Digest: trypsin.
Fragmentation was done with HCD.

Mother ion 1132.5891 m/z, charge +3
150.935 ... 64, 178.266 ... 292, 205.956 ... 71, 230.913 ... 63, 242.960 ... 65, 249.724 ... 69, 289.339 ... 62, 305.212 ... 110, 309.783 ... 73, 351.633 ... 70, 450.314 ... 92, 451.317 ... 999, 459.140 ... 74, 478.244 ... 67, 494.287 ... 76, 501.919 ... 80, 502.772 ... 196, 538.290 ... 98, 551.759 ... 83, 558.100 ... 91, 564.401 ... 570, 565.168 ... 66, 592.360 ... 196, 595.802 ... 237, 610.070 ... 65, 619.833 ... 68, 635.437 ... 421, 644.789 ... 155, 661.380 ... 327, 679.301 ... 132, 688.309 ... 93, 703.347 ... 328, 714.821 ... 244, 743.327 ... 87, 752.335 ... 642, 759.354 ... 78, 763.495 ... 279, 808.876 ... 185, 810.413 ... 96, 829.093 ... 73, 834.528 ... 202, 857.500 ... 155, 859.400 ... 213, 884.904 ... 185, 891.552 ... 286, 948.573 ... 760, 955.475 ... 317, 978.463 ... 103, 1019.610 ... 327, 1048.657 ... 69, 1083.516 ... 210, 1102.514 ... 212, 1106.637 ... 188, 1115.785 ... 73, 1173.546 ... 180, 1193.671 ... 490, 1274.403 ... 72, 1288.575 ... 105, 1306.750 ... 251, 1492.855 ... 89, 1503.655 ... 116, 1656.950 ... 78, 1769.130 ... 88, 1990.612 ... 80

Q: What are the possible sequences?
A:
1. [TMTpro]-SSLS[Phospho]PVM[Oxidation]ADSAGLTSVSVLSSAGGAQALK[TMTpro], 0.95

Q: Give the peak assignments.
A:
ion	m/z
intact tag	305.212
y1	451.317
y2	564.401
b3	592.360
y3	635.437
b4-H3PO4	661.380
b4	759.354
y4	763.495
y5	834.528
b6-H3PO4	857.500
y6	891.552
y7	948.573
b6	955.475
y8	1019.610
b7	1102.514
y9	1106.637
b8	1173.546
y10	1193.671
b9	1288.575
y11	1306.750
y13	1492.855
b12	1503.655

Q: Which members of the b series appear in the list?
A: b3, b4, b6, b7, b8, b9 and b12.

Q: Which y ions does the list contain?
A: y1, y2, y3, y4, y5, y6, y7, y8, y9, y10, y11 and y13.

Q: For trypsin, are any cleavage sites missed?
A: Missed cleavages: none.

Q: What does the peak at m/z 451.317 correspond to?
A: m/z 451.317 is assigned as y1, that is, the last residue (K), charge 1+.